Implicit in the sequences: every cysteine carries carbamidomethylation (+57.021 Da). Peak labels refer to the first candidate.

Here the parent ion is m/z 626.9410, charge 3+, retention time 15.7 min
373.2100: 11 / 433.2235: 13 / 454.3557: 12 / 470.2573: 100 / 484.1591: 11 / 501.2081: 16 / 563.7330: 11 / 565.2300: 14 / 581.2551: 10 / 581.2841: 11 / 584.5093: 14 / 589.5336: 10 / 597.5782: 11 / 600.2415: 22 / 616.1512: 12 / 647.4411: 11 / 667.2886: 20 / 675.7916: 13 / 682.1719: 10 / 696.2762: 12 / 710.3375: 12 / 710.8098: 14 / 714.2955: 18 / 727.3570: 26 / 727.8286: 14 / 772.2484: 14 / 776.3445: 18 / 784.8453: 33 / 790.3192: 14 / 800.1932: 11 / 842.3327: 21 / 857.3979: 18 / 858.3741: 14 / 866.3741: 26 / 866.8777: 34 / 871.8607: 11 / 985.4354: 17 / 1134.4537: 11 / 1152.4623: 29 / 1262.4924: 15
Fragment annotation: y3 (373.2100); y4 (470.2573); y6 (727.3570); y8 (985.4354); y12++ (727.8286); y13++ (784.8453); y14++ (866.3741); b9 (1152.4623); b14++ (866.8777); y5-H2O (581.2841); y6-NH3 (710.3375); y13-NH3++ (776.3445); b9-H2O (1134.4537); b10-H2O (1262.4924); b11-H2O++ (696.2762)
Shortlist:
- FYNNHAFEEQEPPEK - 0.99
Modifications: none
Calculated mass: 1877.8220 Da
Precursor error: -11.1 ppm
Explained intensity: 52%
Neutral mass: 1877.801 Da
Residues whose order the peaks leave open: N4-F7, Q10-E11, P13-E14

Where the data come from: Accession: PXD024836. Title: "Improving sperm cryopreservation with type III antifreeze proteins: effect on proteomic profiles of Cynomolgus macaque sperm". Sample conditions: organism: Macaca fascicularis; material: sperm. Proteolysis was carried out with trypsin. The measurements were made on timsTOF Pro.